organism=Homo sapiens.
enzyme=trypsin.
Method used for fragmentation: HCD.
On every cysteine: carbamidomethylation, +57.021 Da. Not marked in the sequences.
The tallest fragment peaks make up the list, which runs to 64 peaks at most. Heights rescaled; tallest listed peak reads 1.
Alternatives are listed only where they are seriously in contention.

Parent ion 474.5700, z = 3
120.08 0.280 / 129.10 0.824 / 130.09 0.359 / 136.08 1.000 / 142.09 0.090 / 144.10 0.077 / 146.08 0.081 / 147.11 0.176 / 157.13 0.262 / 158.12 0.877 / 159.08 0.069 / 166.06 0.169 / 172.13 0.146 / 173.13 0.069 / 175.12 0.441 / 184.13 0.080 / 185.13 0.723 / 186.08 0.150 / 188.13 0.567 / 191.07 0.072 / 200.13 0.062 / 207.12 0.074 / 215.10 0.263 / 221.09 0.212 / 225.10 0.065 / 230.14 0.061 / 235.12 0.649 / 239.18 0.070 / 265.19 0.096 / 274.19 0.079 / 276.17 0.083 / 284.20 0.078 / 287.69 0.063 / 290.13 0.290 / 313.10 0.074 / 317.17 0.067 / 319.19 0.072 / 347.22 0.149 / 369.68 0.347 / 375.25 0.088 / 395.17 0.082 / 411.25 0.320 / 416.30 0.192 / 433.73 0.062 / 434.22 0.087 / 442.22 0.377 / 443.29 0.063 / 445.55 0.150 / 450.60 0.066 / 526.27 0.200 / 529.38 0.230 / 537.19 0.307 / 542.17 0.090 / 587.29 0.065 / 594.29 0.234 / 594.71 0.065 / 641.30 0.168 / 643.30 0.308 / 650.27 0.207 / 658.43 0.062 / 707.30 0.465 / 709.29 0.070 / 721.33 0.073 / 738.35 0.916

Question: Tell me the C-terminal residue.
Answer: It is arginine (R).

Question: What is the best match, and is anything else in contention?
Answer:
1. PHSSFKPDN[Deamidated]HVR 90%

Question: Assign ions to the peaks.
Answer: y1 (175.12), y2 (274.19), y3 (411.25), y4 (526.27), y5 (641.30), y6 (738.35), y6²⁺ (369.68), y7²⁺ (433.73), y10²⁺ (594.29), y11³⁺ (442.22), b2 (235.12), y6-NH3 (721.33), a2 (207.12), imm. F (120.08)